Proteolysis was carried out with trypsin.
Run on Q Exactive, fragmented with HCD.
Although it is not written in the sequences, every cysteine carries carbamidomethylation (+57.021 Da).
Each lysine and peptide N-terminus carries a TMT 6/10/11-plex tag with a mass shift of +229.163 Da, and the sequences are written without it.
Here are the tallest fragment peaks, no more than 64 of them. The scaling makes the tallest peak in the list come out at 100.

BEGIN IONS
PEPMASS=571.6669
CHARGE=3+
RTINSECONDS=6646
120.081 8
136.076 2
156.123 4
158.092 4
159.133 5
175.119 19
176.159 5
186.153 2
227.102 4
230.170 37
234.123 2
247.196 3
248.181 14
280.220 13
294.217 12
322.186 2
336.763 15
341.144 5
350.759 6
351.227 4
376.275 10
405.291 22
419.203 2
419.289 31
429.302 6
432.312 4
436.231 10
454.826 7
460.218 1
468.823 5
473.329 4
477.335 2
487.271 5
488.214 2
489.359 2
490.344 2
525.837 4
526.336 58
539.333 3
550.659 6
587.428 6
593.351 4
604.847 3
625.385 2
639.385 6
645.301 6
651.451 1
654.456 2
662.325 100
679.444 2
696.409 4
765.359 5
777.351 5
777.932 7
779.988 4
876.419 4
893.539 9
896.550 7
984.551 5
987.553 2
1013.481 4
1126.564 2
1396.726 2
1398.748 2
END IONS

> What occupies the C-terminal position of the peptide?
Arginine (R).

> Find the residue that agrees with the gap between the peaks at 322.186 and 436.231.
A residue mass of 114.043, that of asparagine (N), matches the observed gap of 114.045.

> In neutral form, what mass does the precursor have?
Taking the proton mass 1.00728 off the m/z and then multiplying by 3 gives 1711.979 Da.

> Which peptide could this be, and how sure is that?
KLHVDPENFR
Match confidence: high
Runners-up: none found

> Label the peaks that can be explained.
120.081 [immonium F], 158.092 [y1-NH3], 175.119 [y1], 227.102 [int(PE)], 230.170 [tag ion], 294.217 [b1^2+], 322.186 [y2], 341.144 [int(PEN)], 350.759 [b2^2+], 419.203 [y3-NH3], 419.289 [b3^2+], 436.231 [y3], 468.823 [b4^2+], 488.214 [int(PENF)], 526.336 [b5^2+], 587.428 [b1], 639.385 [b7^2+], 645.301 [y5-NH3], 662.325 [y5], 696.409 [b8^2+], 777.351 [y6], 876.419 [y7], 1013.481 [y8], 1126.564 [y9]

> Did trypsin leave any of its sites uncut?
The sequence shows 1: after K1.